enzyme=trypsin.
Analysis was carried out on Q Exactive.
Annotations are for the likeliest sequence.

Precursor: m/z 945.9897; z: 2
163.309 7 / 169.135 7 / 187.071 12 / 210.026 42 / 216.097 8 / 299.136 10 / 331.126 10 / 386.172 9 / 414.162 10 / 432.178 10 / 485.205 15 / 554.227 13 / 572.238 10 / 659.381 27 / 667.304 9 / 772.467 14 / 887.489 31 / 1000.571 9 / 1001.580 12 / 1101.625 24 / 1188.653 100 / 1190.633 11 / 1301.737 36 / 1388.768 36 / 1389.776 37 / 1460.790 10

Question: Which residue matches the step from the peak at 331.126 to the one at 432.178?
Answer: Observed 101.052, residue mass 101.048, matched to threonine (T).

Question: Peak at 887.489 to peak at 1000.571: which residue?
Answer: Observed difference: 113.082. Matching residue: leucine or isoleucine (L/I). Residue mass: 113.084.

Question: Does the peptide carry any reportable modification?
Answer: No, none to report.

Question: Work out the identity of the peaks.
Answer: 187.071 b2, 216.097 int ASG, 331.126 b4, 414.162 b5-H2O, 432.178 b5, 485.205 b6-H2O, 572.238 b7-H2O, 659.381 y6, 772.467 y7, 887.489 y8, 1000.571 y9, 1101.625 y10, 1188.653 y11, 1301.737 y12, 1388.768 y13, 1389.776 y13+i

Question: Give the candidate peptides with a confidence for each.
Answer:
* DASGTASISTIDINVEGIK (prob. 0.99)

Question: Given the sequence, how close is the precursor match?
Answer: By calculation the m/z is 945.9864, which means an error of +3.5 ppm.

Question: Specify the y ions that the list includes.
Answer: y6, y7, y8, y9, y10, y11, y12 and y13.